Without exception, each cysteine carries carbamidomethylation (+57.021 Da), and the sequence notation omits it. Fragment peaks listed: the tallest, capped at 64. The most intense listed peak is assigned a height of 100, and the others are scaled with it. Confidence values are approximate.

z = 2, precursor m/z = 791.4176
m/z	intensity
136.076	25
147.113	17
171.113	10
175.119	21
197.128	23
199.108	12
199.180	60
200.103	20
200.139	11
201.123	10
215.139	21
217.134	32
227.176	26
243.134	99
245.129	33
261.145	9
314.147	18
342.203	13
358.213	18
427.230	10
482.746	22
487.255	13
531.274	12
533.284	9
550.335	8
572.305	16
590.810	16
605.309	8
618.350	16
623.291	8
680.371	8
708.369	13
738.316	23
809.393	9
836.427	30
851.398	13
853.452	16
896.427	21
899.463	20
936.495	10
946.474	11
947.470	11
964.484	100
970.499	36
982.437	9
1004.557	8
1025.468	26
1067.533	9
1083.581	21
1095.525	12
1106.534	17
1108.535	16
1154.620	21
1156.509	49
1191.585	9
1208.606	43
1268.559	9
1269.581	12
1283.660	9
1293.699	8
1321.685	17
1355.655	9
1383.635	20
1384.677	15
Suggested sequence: LLDTAGHQQPFLEL, probability 99%
Monoisotopic mass: 1580.8199 Da | Error: +0.5 ppm | Explained intensity: 44% | Organism: Homo sapiens | Termini: one end was not made by the enzyme | Stretches of unproven order: T4-H7, E13-L14
Peaks accounted for:
* 199.18 = a2
* 227.18 = b2
* 243.13 = y2-H2O
* 261.15 = y2
* 342.20 = b3
* 358.21 = int(PFL)
* 482.75 = b9²⁺
* 487.26 = int(PFLE)
* 531.27 = b10²⁺
* 618.35 = y5
* 680.37 = a7
* 708.37 = b7
* 836.43 = b8
* 936.50 = a9
* 946.47 = b9-H2O
* 947.47 = b9-H2O M+1
* 964.48 = b9
* 1191.59 = b11-NH3
* 1208.61 = b11
* 1293.70 = a12
* 1321.69 = b12
* 1355.66 = y12

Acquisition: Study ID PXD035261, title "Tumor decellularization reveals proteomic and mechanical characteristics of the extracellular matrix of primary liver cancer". The sample originates from Homo sapiens. The enzyme used for digestion was trypsin. The instrument was Orbitrap Fusion Lumos, and the fragmentation method was HCD.